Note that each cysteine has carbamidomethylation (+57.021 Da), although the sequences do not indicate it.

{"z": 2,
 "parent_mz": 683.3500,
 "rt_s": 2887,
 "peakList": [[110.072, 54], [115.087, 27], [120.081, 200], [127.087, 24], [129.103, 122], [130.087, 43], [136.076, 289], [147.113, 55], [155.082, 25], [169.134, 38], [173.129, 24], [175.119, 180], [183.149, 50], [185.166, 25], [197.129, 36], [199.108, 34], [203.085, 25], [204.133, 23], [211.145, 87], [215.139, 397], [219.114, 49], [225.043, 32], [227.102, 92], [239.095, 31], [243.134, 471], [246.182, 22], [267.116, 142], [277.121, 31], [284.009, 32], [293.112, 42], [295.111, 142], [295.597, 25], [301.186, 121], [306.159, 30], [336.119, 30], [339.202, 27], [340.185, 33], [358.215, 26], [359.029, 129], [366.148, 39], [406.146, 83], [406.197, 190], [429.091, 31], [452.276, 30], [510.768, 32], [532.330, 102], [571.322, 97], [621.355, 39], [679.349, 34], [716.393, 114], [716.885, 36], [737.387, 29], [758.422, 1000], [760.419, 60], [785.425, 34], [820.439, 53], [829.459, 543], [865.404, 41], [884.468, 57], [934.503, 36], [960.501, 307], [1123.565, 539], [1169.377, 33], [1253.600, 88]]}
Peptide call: IEYMAPEILMR, 99%
Matched intensity: 67%
Bonds covered: 7 of 10
Order taken from the database: I1-E2, P6-E7
Peak identities: 175.119 y1, 306.159 y2, 532.330 y4, 758.422 y6, 829.459 y7, 960.501 y8, 1123.565 y9, 243.134 b2, 406.197 b3, 215.139 a2, 199.108 internal-PE-CO, 203.085 internal-MA, 227.102 internal-PE, 267.116 internal-YM-CO, 293.112 internal-EY, 295.111 internal-YM, 340.185 internal-PEI, 358.215 internal-ILM, 366.148 internal-YMA, 136.076 immonium Y

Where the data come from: This sample is of Homo sapiens origin. Fragmentation technique: HCD.